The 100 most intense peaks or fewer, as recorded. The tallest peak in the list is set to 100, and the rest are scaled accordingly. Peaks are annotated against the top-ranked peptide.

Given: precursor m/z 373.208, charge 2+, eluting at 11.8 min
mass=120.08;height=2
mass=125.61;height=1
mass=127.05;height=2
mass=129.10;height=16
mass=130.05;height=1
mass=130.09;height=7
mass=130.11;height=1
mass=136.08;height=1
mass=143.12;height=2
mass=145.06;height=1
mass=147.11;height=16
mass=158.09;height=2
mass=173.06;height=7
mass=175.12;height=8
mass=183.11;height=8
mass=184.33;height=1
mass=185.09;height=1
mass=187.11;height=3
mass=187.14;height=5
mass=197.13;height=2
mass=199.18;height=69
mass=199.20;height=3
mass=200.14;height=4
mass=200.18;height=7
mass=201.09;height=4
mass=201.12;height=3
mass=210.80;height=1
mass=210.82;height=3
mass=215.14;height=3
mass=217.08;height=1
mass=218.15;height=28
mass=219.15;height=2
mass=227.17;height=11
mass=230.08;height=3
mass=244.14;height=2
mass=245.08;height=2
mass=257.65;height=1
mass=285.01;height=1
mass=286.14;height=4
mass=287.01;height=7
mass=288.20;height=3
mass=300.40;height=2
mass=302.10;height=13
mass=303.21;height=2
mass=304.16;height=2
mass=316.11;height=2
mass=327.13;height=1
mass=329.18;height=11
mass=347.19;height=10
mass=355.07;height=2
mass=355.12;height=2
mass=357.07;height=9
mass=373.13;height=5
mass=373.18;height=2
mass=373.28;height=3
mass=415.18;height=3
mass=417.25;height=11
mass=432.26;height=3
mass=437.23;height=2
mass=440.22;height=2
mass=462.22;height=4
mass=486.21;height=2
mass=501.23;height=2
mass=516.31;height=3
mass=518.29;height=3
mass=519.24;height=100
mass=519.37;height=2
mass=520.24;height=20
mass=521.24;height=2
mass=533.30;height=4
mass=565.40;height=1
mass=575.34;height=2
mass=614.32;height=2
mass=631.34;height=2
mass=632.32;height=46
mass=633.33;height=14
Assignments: 147.11 (y(1)); 218.15 (y(2)); 347.19 (y(3)); 462.22 (y(4)); 519.24 (y(5)); 632.32 (y(6)); 227.17 (b(2)); 129.10 (y(1)-H2O); 130.09 (y(1)-NH3); 200.14 (y(2)-H2O); 201.12 (y(2)-NH3); 329.18 (y(3)-H2O); 501.23 (y(5)-H2O); 614.32 (y(6)-H2O); 199.18 (a(2)); 145.06 (internal-GD-CO); 173.06 (internal-GD); 201.09 (internal-EA); 217.08 (internal-DE-CO); 245.08 (internal-DE); 286.14 (internal-LGD); 302.10 (internal-GDE); 316.11 (internal-DEA); 373.13 (internal-GDEA); 415.18 (internal-LGDE); 130.11 (y(1)-H2O isotope); 200.18 (a(2) isotope); 219.15 (y(2) isotope); 520.24 (y(5) isotope); 521.24 (y(5) 2nd isotope); 633.33 (y(6) isotope)
Best match: LLGDEAK - 99%
Elemental formula: C32H56N8O12
Intensity explained: 77%
Cleavages seen: 6 of 6
Neutral mass: 744.401 Da
Residues whose order the peaks leave open: none

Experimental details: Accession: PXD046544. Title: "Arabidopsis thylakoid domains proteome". Sample source (organism): Arabidopsis thaliana. Conditions of this sample: strain: Col-0; genotype: wild type; material: thylakoid stroma lamellae fraction. Proteins were subjected to digestion with trypsin. Which instrument and fragmentation? Q Exactive and HCD.